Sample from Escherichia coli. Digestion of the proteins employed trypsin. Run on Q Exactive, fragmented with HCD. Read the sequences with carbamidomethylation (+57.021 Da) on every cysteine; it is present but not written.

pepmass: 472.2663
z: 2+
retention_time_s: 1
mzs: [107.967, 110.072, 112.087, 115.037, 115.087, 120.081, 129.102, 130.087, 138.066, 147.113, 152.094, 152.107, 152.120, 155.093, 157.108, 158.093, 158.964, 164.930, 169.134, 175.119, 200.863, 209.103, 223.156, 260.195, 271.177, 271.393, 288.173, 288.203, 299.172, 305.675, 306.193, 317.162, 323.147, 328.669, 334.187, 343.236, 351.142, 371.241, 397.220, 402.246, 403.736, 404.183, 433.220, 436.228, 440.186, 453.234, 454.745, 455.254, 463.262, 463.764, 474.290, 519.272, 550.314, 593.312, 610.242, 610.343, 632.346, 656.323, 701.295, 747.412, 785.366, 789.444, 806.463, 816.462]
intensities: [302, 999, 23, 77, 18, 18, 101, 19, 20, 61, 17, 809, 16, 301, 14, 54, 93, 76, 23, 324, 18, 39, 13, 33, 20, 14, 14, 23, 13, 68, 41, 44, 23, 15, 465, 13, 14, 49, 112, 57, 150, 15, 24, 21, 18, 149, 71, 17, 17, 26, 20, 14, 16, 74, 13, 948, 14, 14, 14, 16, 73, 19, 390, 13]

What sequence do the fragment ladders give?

The precursor ion (m/z 472.2663, charge 2+) has a neutral mass of 942.518 Da.

y series read C-terminus first; origin at water plus a proton (19.018):
y1 175.119: +156.101 = R
y2 288.203: +113.084 = L/I
y3 402.246: +114.043 = N
y5 610.343: +208.097 = a gap consistent with A + H
y ion 806.463: +196.120 = a gap consistent with P + V
The whole peptide (MH+) lies 137.06 above the last y ion, matching H

b series | from N-terminus | start H+ (1.007):
b ion 334.187: +333.180 = residues not identified by this step
b ion 656.323: +322.136 = residues not identified by this step
Difference between MH+ less water and the last b ion: 269.19 = a gap consistent with L/I + R

What the steps support is H(196.120 Da)(208.097 Da)NLR; they leave the rest open. Each L may be isoleucine.

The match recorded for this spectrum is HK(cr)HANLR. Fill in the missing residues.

196.120: K(cr), 196.121 by calculation
208.097: HA, 208.096 by calculation
Total: 942.515 Da calculated, 942.518 Da from the precursor.

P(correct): 0.99
Assignments:
| m/z | ion |
|---|---|
| 110.072 | imm H |
| 112.087 | imm R-NH3 |
| 157.108 | y1-H2O+ |
| 158.093 | y1-NH3+ |
| 175.119 | y1+ |
| 209.103 | internal HA |
| 271.177 | y2-NH3+ |
| 288.203 | y2+ |
| 299.172 | internal ANL |
| 305.675 | y5++ |
| 306.193 | a2+ |
| 317.162 | b2-NH3+ |
| 323.147 | internal HAN |
| 328.669 | b5++ |
| 334.187 | b2+ |
| 402.246 | y3+ |
| 403.736 | y6++ |
| 436.228 | internal HANL |
| 453.234 | b3-H2O+ |
| 463.262 | precursor-H2O++ |
| 519.272 | internal K(cr)HAN |
| 593.312 | y5-NH3+ |
| 610.343 | y5+ |
| 656.323 | b5+ |
| 789.444 | y6-NH3+ |
| 806.463 | y6+ |